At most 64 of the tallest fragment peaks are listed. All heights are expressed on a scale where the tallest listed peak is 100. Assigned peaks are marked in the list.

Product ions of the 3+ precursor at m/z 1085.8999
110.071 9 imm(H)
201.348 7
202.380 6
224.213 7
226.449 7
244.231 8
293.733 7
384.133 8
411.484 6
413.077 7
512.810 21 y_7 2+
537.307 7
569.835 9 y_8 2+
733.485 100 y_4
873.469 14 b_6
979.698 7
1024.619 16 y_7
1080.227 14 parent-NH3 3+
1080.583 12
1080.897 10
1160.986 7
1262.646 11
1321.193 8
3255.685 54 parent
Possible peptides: {"[TMT6plex]-TTPTGWTLDQC[Propionamide]IQTGVDNPGHPFIK[TMT6plex]": "60%", "other": "40%"}
Precursor neutral mass: 3254.678 Da

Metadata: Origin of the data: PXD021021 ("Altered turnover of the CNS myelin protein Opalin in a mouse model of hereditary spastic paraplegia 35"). Derived from Mus musculus. Proteolysis was carried out with trypsin. Which instrument? LTQ Orbitrap Velos. The peak lists were processed by MaxQuant, which moves fragments of known charge to their 1+ m/z.